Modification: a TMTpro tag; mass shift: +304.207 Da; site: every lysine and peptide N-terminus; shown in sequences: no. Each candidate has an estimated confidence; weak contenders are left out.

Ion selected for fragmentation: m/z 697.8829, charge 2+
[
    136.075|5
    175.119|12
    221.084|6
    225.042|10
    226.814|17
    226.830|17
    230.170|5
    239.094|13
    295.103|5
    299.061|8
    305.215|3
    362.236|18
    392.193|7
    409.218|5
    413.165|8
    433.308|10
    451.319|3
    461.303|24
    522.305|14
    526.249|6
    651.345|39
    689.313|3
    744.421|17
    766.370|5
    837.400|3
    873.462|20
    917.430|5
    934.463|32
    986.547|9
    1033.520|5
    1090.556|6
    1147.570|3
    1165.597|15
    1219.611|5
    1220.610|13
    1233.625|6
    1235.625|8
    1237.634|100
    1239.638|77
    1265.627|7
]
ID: GVPADEIYAR (almost certain)
Molecular formula: C56[13C]7H100N14[15N]2O19; Monoisotopic mass: 1393.7526 Da; Mass error: -1.0 ppm; Protein match: Serin protease (Bd2428, Q6MKG5); Neutral mass: 1393.751 Da
Ion assignments: 136.075 [imm. Y], 175.119 [y(1)+], 305.215 [cleaved tag], 362.236 [b(1)+], 392.193 [y(3)-NH3+], 409.218 [y(3)+], 413.165 [int PADE], 433.308 [a(2)+], 461.303 [b(2)+], 522.305 [y(4)+], 526.249 [int PADEI], 651.345 [y(5)+], 689.313 [int PADEIY], 744.421 [b(5)+], 766.370 [y(6)+], 873.462 [b(6)+], 917.430 [y(8)-NH3+], 934.463 [y(8)+], 986.547 [b(7)+], 1033.520 [y(9)+]

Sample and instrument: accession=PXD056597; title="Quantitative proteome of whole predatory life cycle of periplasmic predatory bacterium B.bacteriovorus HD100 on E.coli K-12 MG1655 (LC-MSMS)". The sample was prepared from Bdellovibrio bacteriovorus HD100. The proteins were cleaved with trypsin. The spectra were recorded on Orbitrap Fusion Lumos.